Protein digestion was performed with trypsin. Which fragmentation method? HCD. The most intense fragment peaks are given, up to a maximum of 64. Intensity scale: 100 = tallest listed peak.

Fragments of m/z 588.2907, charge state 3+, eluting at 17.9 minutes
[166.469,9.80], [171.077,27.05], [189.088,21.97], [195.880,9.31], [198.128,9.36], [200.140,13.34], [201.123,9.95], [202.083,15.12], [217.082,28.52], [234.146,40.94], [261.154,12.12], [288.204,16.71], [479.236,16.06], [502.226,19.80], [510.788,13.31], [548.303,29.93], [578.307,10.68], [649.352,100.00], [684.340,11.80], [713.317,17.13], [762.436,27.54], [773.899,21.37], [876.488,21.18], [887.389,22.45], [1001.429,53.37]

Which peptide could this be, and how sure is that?
TDERPNSSNITSNISK, confident, 99%

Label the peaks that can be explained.
189.09 a_2; 201.12 int(IS); 202.08 int(NS); 217.08 b_2; 234.15 y_2; 502.23 b_4; 548.30 y_5; 649.35 y_6; 713.32 b_6; 762.44 y_7; 773.90 y_14²⁺; 876.49 y_8; 887.39 b_8; 1001.43 b_9

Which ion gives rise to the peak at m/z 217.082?
The ion at m/z 217.082 is b_2, corresponding to the first 2 residues (TD), charge 1+.

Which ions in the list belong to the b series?
b2, b4, b6, b8 and b9.

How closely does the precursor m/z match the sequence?
Theoretical m/z 588.2904; mass error +0.5 ppm.